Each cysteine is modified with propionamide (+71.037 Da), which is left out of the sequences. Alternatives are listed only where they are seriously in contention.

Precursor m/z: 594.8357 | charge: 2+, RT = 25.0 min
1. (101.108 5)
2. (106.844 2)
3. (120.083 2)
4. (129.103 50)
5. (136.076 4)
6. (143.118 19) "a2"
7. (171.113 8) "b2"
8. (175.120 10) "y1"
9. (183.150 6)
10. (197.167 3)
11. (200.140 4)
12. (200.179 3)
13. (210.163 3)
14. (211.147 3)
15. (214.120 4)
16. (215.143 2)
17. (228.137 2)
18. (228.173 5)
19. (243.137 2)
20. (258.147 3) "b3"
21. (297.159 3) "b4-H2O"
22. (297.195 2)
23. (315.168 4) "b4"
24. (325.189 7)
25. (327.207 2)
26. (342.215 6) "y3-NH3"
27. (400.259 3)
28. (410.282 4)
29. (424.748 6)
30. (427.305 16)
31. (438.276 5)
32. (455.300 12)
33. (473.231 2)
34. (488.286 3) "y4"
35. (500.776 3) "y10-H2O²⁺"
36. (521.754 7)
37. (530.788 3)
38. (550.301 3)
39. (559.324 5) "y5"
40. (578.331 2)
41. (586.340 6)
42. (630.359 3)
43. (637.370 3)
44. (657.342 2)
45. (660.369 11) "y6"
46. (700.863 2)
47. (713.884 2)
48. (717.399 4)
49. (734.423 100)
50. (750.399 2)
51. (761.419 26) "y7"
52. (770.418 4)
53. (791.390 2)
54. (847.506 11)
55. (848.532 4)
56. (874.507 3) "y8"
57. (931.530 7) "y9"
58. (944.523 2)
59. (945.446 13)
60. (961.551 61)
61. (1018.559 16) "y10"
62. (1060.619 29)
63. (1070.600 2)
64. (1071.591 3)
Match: GISGLTTAEIAR, very strong
Formula: C50H89N15O18
Monoisotopic mass: 1187.6510 Da
Precursor mass error: +4.9 ppm
Intensity explained: 23%
Bond coverage: 8 of 11
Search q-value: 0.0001
Precursor neutral mass: 1187.657 Da
Residues the ladder does not order: G1-I2, E9-A11
Probably mixed in: KVNIPSYLVR, charge 2, m/z 594.86; its peaks: 228.173 is b2; 455.300 is b4; 637.370 is y5; 734.423 is y6; 847.506 is y7; 961.551 is y8; 1060.619 is y9

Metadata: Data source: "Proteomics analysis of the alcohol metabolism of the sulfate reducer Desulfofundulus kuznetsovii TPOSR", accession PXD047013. Taxonomy: Desulfofundulus sp. TPOSR. Experimental condition: strain: TPOSR (DSM 110707); genome: GCF_011393055.1; material: cells; treatment: lactate (20 mM) as electron donor; time: mid-exponential phase. Protease: trypsin. The peptide ions were fragmented by HCD; the mass spectrometer was Orbitrap Exploris 480.